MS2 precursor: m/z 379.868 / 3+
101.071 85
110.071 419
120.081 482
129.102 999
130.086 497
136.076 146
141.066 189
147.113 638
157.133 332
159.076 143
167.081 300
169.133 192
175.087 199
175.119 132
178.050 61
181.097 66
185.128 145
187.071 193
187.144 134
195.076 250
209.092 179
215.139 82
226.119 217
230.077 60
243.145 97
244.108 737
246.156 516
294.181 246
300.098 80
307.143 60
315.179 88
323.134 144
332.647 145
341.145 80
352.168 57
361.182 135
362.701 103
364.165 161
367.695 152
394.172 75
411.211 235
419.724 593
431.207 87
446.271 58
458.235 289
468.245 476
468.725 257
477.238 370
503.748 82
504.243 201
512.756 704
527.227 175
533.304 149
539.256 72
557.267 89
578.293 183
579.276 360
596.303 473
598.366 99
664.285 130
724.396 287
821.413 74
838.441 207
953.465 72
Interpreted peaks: 147.113 (y1), 294.181 (y2), 468.245 (y4), 596.303 (y5), 724.396 (y6), 362.701 (y6²⁺), 838.441 (y7), 419.724 (y7²⁺), 953.465 (y8), 477.238 (y8²⁺), 512.756 (y9²⁺), 185.128 (b2), 129.102 (y1-H2O), 130.086 (y1-NH3), 578.293 (y5-H2O), 579.276 (y5-NH3), 821.413 (y7-NH3), 411.211 (y7-NH3²⁺), 468.725 (y8-NH3²⁺), 503.748 (y9-H2O²⁺), 504.243 (y9-NH3²⁺), 157.133 (a2), 159.076 (internal AD-CO), 187.071 (internal AD), 230.077 (internal DN), 243.145 (internal NK), 458.235 (internal NKQS), 101.071 (Q immonium), 120.081 (F immonium)
Sequences that fit:
  IADNKQSSFK (almost certain, 99%)
PTMs: none | Molecular formula: C49H80N14O17 | Calculated mass: 1136.5826 Da | Explained intensity: 60% | Cleavages seen: 8 of 9 | Protein match: Inter-alpha-trypsin inhibitor heavy chain H1 (ITIH1, P19827) | Precursor neutral mass: 1136.582 Da | Residues the ladder does not order: none

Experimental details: Species: Homo sapiens. Conditions of this sample: material: right atrium biopsy; clinical group: mitral valve regurgitation; fraction: 7. Protease for the digest: trypsin. Acquisition details: instrument Q Exactive, fragmentation HCD.